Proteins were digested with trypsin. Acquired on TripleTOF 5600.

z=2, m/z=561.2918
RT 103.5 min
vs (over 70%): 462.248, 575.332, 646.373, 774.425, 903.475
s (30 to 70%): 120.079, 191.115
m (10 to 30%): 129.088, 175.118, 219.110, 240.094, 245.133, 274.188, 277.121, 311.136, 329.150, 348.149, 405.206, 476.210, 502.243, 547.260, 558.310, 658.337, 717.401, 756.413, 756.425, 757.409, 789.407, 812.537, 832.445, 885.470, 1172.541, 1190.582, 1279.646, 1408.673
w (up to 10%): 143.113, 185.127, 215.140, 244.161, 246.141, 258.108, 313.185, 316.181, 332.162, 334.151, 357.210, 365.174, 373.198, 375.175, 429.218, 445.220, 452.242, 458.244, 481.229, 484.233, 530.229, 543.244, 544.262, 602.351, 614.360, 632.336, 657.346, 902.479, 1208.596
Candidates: {"AFEQALGMVR": 0.99}
Chemical formula: C49H80N14O14S
Theoretical neutral mass: 1120.5699 Da
Order taken from the database: A1-F2, G7-M8
Explained peaks:
mz,ion
120.079,Imm-F
175.118,y1
185.127,internal AL
191.115,a2
219.110,b2
258.108,internal EQ
274.188,y2
313.185,internal QAL
348.149,b3
445.220,y4-NH3
452.242,y8 2+
462.248,y4
476.210,b4
530.229,b5-NH3
547.260,b5
558.310,y5-NH3
575.332,y5
646.373,y6
757.409,y7-NH3
774.425,y7
885.470,y8-H2O
903.475,y8